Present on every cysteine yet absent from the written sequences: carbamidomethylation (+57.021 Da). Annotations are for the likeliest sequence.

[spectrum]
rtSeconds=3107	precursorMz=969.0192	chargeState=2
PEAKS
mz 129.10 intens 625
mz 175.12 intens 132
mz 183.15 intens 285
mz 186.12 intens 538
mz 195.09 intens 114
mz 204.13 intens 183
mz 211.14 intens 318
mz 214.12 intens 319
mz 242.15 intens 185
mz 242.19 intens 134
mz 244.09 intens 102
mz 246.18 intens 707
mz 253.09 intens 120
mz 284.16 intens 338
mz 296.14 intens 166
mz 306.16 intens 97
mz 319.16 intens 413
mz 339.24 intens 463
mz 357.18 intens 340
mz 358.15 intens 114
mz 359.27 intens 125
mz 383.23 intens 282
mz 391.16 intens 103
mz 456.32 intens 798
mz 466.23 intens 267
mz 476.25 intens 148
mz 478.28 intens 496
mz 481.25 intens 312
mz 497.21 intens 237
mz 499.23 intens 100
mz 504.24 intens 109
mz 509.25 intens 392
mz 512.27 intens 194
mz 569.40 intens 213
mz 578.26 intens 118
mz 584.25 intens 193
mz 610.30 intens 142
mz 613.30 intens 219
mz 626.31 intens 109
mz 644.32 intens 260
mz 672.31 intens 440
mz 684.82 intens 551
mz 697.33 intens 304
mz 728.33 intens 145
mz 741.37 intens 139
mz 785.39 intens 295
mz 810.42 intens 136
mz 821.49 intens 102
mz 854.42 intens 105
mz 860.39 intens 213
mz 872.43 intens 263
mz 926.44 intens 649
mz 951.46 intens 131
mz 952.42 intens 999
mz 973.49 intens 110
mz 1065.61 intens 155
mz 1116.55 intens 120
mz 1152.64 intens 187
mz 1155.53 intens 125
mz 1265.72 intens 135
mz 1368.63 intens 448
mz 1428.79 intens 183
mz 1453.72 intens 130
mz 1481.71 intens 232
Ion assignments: 246.18 = y2, 359.27 = y3, 456.32 = y4, 569.40 = y5, 821.49 = y7, 1065.61 = y9, 1152.64 = y10, 1265.72 = y11, 1428.79 = y12, 214.12 = b2, 509.25 = b5, 672.31 = b6, 785.39 = b7, 872.43 = b8, 1116.55 = b10, 1368.63 = b12, 684.82 = b12²⁺, 1481.71 = b13, 741.37 = b13²⁺, 854.42 = b8-H2O, 186.12 = a2, 481.25 = a5, 644.32 = a6, 1453.72 = a13, 296.14 = int. TGH, 339.24 = int. PLK, 358.15 = int. GHY, 497.21 = int. PFHD, 610.30 = int. PFHDI
Assignment: NVTGHYISPFHDIPLKV
Confidence: 99%
Formula: C91H137N23O24
Error: +1.6 ppm
Source protein: Inorganic pyrophosphatase 2, mitochondrial (PPA2, Q9H2U2)
Residues: 54-70
Protein's organism: Homo sapiens
Residues whose order the peaks leave open: N1-V2, T3-H5, P9-F10, H11-D12, K16-V17

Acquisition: Taxonomy: Homo sapiens. Sample details: clinical group: histologically normal; time: adult; material: monocytes; extract: basic reversed-phase peptide fractionation; method: basic reversed-phase fractionation, LTQ Orbitrap Elite; fraction: 02. MS2 fragmentation method: HCD.